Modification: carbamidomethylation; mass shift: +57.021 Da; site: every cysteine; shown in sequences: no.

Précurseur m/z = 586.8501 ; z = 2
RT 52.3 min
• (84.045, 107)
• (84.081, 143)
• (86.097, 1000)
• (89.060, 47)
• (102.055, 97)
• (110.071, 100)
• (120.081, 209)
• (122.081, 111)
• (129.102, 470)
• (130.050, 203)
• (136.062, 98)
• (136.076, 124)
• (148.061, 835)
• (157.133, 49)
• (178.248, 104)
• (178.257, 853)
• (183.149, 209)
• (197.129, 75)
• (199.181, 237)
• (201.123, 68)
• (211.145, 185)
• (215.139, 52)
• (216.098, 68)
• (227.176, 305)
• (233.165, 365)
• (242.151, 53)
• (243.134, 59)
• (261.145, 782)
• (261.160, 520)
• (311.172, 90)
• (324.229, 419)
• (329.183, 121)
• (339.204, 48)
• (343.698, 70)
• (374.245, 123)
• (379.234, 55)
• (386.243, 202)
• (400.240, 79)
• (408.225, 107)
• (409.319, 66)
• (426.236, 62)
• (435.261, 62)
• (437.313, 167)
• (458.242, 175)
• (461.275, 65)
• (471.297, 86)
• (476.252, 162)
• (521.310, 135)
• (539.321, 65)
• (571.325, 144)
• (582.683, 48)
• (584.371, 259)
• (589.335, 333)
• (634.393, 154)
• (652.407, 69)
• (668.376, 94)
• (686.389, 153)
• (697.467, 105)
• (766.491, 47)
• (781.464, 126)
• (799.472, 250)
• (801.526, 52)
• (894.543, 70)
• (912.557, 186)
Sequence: IFLSQPILLE
How sure: 99%
Other contenders: none close
Error: +0.3 ppm
Explained intensity: 68%
Bonds covered: 8 of 9
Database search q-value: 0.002
Peaks accounted for: 84.045 = imm(E-H2O) | 86.097 = imm(L/I) | 102.055 = imm(E) | 120.081 = imm(F) | 130.050 = y1-H2O | 148.061 = y1 | 183.149 = PI-CO internal | 199.181 = IL-CO internal | 201.123 = LS internal | 211.145 = PI internal | 216.098 = SQ internal | 227.176 = IL internal | 233.165 = a2 | 243.134 = y2-H2O | 261.145 = y2 | 261.160 = b2 | 311.172 = LSQ-H2O internal | 324.229 = PIL internal | 329.183 = LSQ internal | 339.204 = QPI internal | 374.245 = b3 | 426.236 = LSQP internal | 437.313 = PILL internal | 461.275 = b4 | 476.252 = FLSQ internal | 571.325 = b5-H2O | 584.371 = y5 | 589.335 = b5 | 668.376 = b6-H2O | 686.389 = b6 | 781.464 = b7-H2O | 799.472 = b7 | 894.543 = b8-H2O | 912.557 = b8

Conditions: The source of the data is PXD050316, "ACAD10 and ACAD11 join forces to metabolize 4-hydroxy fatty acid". The sample under study is from Homo sapiens. Sample details: material: cell lysate affinity pull-down; extract: anti-HA pull-down. Enzyme used for proteolysis: Glu-C. Instrument: Orbitrap Fusion Lumos, HCD.